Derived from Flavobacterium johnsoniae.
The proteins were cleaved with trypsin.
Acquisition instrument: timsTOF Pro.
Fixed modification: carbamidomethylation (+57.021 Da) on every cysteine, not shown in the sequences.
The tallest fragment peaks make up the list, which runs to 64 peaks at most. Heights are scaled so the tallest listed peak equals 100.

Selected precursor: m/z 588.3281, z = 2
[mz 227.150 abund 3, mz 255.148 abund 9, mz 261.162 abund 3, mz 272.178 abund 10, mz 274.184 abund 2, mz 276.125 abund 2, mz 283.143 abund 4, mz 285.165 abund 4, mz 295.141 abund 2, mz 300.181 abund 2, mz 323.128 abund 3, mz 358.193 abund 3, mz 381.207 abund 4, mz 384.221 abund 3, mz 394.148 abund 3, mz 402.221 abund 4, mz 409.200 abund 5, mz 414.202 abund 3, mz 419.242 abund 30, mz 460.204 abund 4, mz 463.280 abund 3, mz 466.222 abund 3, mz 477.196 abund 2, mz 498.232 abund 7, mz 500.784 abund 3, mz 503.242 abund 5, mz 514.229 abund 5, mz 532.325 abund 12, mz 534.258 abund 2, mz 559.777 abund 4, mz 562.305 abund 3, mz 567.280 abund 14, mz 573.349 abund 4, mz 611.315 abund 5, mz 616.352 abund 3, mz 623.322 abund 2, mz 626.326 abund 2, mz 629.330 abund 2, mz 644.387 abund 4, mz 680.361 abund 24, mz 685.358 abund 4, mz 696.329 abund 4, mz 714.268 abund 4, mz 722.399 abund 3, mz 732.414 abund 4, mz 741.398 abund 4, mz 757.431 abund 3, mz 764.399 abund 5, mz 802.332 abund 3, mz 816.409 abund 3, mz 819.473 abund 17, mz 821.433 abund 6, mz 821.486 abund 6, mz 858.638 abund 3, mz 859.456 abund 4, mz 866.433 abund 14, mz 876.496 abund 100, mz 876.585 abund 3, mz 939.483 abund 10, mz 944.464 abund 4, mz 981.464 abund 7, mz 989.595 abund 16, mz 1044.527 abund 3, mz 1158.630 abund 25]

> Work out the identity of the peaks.
419.242 y3; 532.325 y4; 819.473 y7; 876.496 y8; 989.595 y9; 757.431 b7; 402.221 y3-NH3; 626.326 b6-H2O; 272.178 a2

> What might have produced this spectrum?
WLGSSLIPFR
Confidence: 0.98
Not ruled out: none in contention

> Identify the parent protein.
Sodium/hydrogen exchanger (Fjoh_4412, A5FBJ8), residues 258 to 267.

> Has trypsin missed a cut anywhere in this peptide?
Zero missed sites.

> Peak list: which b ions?
b7.

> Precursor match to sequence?
Theory gives m/z 588.3322; the error is then -7.0 ppm.